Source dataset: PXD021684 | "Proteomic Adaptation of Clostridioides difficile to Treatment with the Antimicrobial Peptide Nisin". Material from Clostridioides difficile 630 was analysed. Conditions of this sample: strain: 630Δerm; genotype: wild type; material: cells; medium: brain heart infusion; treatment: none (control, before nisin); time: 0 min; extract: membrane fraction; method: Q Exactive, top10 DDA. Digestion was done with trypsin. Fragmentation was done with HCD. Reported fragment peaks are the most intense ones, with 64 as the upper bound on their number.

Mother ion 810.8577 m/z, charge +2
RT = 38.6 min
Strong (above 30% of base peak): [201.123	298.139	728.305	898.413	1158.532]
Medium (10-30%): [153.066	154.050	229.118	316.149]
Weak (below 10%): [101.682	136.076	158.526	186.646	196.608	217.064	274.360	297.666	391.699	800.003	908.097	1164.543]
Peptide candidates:
1. DLSM[+15.9949]PYGISTDYDK | probable
Mods: oxidation on M4 | Precursor mass error: -1.0 ppm | Protein's organism: Clostridioides difficile | Measured neutral mass: 1619.701 Da | Order taken from the database: D1-L2, P5-Y6, G7-I8, S9-K14
Ions assigned:
imm(Y)	136.076
a2	201.123
b2	229.118
b3-H2O	298.139
b3	316.149
y6	728.305
y8	898.413
y10	1158.532